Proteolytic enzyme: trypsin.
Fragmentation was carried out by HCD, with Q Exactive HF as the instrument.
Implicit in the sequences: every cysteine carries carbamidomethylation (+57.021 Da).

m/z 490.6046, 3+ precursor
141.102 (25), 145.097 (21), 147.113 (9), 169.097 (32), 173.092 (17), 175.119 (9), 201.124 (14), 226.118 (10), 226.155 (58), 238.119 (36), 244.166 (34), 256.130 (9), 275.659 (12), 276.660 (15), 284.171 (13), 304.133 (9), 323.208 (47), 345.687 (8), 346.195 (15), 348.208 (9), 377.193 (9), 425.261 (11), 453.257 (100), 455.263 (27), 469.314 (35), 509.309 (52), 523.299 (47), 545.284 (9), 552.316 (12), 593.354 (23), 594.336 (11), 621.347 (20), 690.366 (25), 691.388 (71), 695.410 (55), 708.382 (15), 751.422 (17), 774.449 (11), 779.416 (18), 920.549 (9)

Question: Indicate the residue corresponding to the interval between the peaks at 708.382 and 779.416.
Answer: Delta = 71.034; match: alanine (A) (residue mass 71.037).

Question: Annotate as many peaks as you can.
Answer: 147.113 (y(1)), 284.171 (y(2)), 523.299 (y(5)), 594.336 (y(6)), 691.388 (y(7)), 346.195 (y(7)++), 453.257 (b(5)), 275.659 (b(6)++), 621.347 (b(7)), 708.382 (b(8)), 779.416 (b(9)), 690.366 (b(8)-H2O), 345.687 (b(8)-H2O++), 425.261 (a(5)), 593.354 (a(7)), 751.422 (a(9)), 226.118 (int GAP), 238.119 (int PAS-H2O), 256.130 (int PAS), 377.193 (int PAAH), 545.284 (int PAPAAH)

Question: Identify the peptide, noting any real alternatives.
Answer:
1) RGAPAPASAPAPAAHK | high

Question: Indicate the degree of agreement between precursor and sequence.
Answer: The calculated m/z comes out at 490.6039, for an error of +1.4 ppm.

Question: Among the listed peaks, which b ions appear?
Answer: b5, b6, b7, b8 and b9.

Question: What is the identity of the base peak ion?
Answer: The signal at m/z 453.257 corresponds to b(5), namely the first 5 residues (RGAPA), charge 1+.